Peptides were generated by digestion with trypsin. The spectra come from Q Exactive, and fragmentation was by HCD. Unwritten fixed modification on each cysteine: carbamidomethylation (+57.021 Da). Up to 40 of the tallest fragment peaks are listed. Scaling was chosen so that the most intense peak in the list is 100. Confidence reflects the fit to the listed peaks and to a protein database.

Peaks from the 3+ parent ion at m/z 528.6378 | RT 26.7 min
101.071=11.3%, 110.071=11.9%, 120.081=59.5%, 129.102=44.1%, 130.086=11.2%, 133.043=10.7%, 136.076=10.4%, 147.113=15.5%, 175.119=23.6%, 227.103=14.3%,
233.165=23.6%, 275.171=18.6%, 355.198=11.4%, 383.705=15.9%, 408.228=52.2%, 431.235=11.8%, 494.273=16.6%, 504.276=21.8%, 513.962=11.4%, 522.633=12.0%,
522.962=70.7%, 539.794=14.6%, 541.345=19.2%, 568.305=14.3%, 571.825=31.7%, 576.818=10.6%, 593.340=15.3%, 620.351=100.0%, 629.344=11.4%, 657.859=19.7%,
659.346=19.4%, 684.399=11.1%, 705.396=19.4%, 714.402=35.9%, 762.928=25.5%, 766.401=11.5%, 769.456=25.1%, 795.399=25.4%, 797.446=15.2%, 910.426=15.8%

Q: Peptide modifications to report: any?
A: No, there is none to report.

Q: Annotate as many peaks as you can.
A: 175.119 y1 +R, 431.235 y4 +QAG, 659.346 y6 +EV, 408.228 y7++ +R, 657.859 y12++, 714.402 y13++ +L, 541.345 b5, 769.456 b7 +LD, 705.396 b13++, 522.633 p-H2O+++, 522.962 p-NH3+++, 101.071 immonium Q

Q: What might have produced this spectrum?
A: RLTGLLDREVQAGR (99%)

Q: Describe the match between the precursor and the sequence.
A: m/z (calc) = 528.6374; error = +0.8 ppm.

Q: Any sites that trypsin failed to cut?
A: The peptide has 2, after R1 and R8.